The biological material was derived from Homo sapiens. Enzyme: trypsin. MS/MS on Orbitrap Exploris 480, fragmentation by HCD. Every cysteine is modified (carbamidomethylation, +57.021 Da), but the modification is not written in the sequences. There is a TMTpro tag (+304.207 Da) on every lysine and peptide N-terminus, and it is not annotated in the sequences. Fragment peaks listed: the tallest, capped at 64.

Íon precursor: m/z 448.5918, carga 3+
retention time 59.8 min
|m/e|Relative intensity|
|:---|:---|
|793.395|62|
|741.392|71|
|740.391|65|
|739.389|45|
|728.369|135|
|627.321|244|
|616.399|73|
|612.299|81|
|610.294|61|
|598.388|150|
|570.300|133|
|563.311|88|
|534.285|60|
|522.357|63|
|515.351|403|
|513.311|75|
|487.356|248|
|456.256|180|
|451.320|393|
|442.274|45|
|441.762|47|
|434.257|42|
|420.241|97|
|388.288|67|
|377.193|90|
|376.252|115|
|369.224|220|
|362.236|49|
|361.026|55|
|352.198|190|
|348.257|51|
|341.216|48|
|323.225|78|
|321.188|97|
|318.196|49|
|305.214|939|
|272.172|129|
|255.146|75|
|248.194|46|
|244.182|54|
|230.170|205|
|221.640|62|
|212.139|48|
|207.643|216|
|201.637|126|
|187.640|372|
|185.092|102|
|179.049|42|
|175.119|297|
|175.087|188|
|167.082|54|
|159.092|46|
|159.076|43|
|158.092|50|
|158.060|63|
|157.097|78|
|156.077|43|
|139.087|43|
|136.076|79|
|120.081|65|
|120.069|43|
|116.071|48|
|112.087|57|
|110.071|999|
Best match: PITTGNSPPR - 99%
PTMs: only the fixed ones
Elemental formula: C52[13C]7H99N15[15N]2O18
Theoretical neutral mass: 1342.7530 Da
Error: +0.5 ppm
Residues the ladder does not order: P1-I2
Marked peaks: 112.087 [imm(R-NH3)]; 158.092 [y1-NH3]; 175.119 [y1]; 255.146 [y2-NH3]; 272.172 [y2]; 305.214 [whole tag]; 352.198 [y3-NH3]; 369.224 [y3]; 456.256 [y4]; 487.356 [a2]; 515.351 [b2]; 570.300 [y5]; 598.388 [b3-H2O]; 610.294 [y6-NH3]; 616.399 [b3]; 627.321 [y6]; 728.369 [y7]